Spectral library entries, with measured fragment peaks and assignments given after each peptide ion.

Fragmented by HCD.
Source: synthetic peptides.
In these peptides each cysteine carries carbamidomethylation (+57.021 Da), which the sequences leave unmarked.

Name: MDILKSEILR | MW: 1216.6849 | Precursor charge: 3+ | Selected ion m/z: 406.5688
m=104.053 h=34 imm M
m=110.071 h=47
m=116.070 h=23
m=120.081 h=127
m=126.055 h=46
m=129.102 h=797
m=130.087 h=36
m=136.076 h=90
m=141.102 h=37
m=147.113 h=64
m=156.100 h=30
m=156.113 h=25
m=158.092 h=59 y1-NH3
m=171.076 h=24
m=174.058 h=109
m=175.119 h=339 y1
m=183.113 h=61
m=183.149 h=30
m=185.165 h=29
m=187.071 h=24
m=189.087 h=25 int(SE-CO)
m=197.128 h=37
m=197.165 h=29
m=199.180 h=144 int(IL-CO)
m=201.069 h=117
m=201.123 h=721 int(DI-CO)
m=211.144 h=28
m=215.139 h=30
m=217.081 h=83 int(SE)
m=219.080 h=73 a2
m=227.175 h=49 int(IL)
m=229.118 h=180 int(DI)
m=233.165 h=28
m=242.186 h=79 int(LK)
m=247.074 h=94 b2
m=249.160 h=27
m=260.197 h=25
m=265.118 h=27
m=271.175 h=119 y2-NH3
m=284.162 h=51
m=288.202 h=124 y2
m=312.154 h=35 int(SEI-H2O)
m=322.189 h=25
m=330.165 h=104 int(SEI)
m=364.719 h=55 y6-NH3^2
m=373.232 h=72 y6^2
m=384.260 h=29 y3-NH3
m=401.287 h=212 y3
m=429.774 h=25 y7^2
m=430.267 h=27
m=458.261 h=42 int(LKSE)
m=499.345 h=26
m=512.318 h=29 y4-H2O
m=530.328 h=143 y4
m=571.347 h=25
m=599.349 h=55 y5-H2O
m=600.342 h=34
m=617.361 h=1000 y5
m=727.441 h=40 y6-H2O
m=728.432 h=64 y6-NH3
m=745.456 h=514 y6
m=841.517 h=25 y7-NH3
m=858.540 h=271 y7
m=868.524 h=24
Confidence: 99%

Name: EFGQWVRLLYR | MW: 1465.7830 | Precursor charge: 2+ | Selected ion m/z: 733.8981
m=112.087 h=43 imm R-NH3
m=120.081 h=56 imm F
m=129.102 h=122
m=136.076 h=69 imm Y
m=158.092 h=50 y1-NH3
m=159.092 h=36 imm W
m=175.119 h=559 y1
m=186.087 h=78 int(GQ)
m=231.112 h=72
m=243.116 h=169
m=249.123 h=286 a2
m=259.108 h=104 b2-H2O
m=277.119 h=62 b2
m=316.130 h=30 b3-H2O
m=321.156 h=136 y2-NH3
m=333.156 h=122 int(FGQ)
m=338.181 h=96 y2
m=351.165 h=44
m=407.212 h=25
m=443.223 h=30 b7-H2O^2
m=444.189 h=80 b4-H2O
m=451.267 h=68 y3
m=462.196 h=42 b4
m=494.783 h=28 y7-NH3^2
m=503.301 h=43 y7^2
m=508.772 h=26 b8^2
m=549.813 h=35
m=550.324 h=27
m=564.350 h=126 y4
m=578.814 h=44
m=585.247 h=25
m=595.844 h=68 y9^2
m=630.266 h=62 b5-H2O
m=648.264 h=35
m=660.857 h=39 y10-NH3^2
m=669.378 h=736 y10^2
m=678.425 h=30
m=703.426 h=252 y5-NH3
m=703.888 h=27
m=704.419 h=75
m=712.892 h=57
m=716.381 h=150
m=724.894 h=913 p-H2O^2
m=725.393 h=1000 p-NH3^2
m=725.885 h=242
m=802.493 h=252 y6-NH3
m=885.444 h=34 b7-H2O
m=903.444 h=65 b7
m=913.518 h=36
m=945.565 h=29
m=988.570 h=311 y7-NH3
m=1016.518 h=42 b8
m=1060.588 h=52
m=1101.635 h=33
m=1116.616 h=46 y8-NH3
m=1129.613 h=103 b9
m=1130.634 h=69
m=1156.615 h=36
m=1173.652 h=202 y9-NH3
m=1207.648 h=84
m=1224.550 h=37
m=1264.681 h=102 a10
m=1292.680 h=203 b10
m=1310.695 h=65
Confidence: 99%

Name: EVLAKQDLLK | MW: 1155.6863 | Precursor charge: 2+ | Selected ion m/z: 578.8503
m=129.102 h=82 y1-H2O
m=130.086 h=40 y1-NH3
m=147.113 h=156 y1
m=183.112 h=29
m=200.139 h=20 int(AK)
m=201.123 h=233 a2
m=211.108 h=38 b2-H2O
m=229.118 h=217 b2
m=260.196 h=69 y2
m=324.192 h=63 b3-H2O
m=342.202 h=69 b3
m=372.734 h=23 y6^2
m=373.281 h=76 y3
m=395.230 h=18 b4-H2O
m=408.253 h=50 y7^2
m=413.240 h=24 b4
m=443.224 h=12 int(AKQD)
m=464.794 h=361 y8^2
m=485.269 h=16 int(KQDL)
m=488.308 h=24 y4
m=514.329 h=93 y9^2
m=556.309 h=23
m=557.319 h=10
m=561.335 h=16
m=569.845 h=1000 p-H2O^2
m=570.838 h=15
m=598.358 h=52 y5-H2O
m=599.351 h=16
m=616.367 h=102 y5
m=669.393 h=56 b6
m=744.461 h=160 y6
m=766.413 h=28 b7-H2O
m=782.472 h=39
m=784.419 h=60 b7
m=797.491 h=12 y7-H2O
m=815.499 h=238 y7
m=879.493 h=24 b8-H2O
m=897.504 h=61 b8
m=913.439 h=10
m=928.582 h=245 y8
m=992.581 h=30 b9-H2O
m=1010.592 h=48 b9
Confidence: 99%